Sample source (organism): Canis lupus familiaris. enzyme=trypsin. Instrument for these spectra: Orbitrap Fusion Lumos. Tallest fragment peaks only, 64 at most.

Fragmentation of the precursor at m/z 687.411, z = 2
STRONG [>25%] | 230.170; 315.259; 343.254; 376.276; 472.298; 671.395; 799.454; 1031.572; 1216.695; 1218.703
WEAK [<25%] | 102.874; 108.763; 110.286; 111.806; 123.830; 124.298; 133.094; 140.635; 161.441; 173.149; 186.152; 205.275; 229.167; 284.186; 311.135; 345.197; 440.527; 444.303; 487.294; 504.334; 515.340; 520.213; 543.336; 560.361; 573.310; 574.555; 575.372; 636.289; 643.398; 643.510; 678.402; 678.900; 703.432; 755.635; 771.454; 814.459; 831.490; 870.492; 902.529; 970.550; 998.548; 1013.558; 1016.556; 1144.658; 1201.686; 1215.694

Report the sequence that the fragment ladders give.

Precursor (2+) at m/z 687.411: neutral mass 1372.807 Da.

y ions, from the C-terminus, starting at water plus a proton (19.018):
y1 376.276: +357.258 = K(+229.16)
y2 504.334: +128.058 = Q
y3 575.372: +71.038 = A
y4 703.432: +128.060 = Q
y5 831.490: +128.058 = Q
y6 902.529: +71.039 = A
y7 1031.572: +129.043 = E
Step from the final y ion to the whole peptide (MH+): 342.24 = L/I with the terminal +229.16

The b ladder begins at 1.007 (a proton) and is read from the N-terminus:
b1 343.254: +342.247 = L/I with the terminal +229.16
b2 472.298: +129.044 = E
b3 543.336: +71.038 = A
b4 671.395: +128.059 = Q
b5 799.454: +128.059 = Q
b6 870.492: +71.038 = A
b7 998.548: +128.056 = Q
End of the b ladder to MH+ - H2O: 357.26 = K(+229.16)

The matching sequence is [TMT6plex]-IEAQQAQK[TMT6plex], which has a calculated mass of 1372.808 Da. These steps cannot tell L from I.

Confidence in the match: 99%
Fragment ions:
230.17	tag ion
315.26	a1+
343.25	b1+
376.28	y1+
444.30	a2+
472.30	b2+
504.33	y2+
515.34	a3+
543.34	b3+
575.37	y3+
643.40	a4+
671.40	b4+
678.40	precursor-H2O++
678.90	precursor-NH3++
703.43	y4+
771.45	a5+
799.45	b5+
814.46	y5-NH3+
831.49	y5+
870.49	b6+
902.53	y6+
970.55	a7+
998.55	b7+
1013.56	y7-H2O+
1031.57	y7+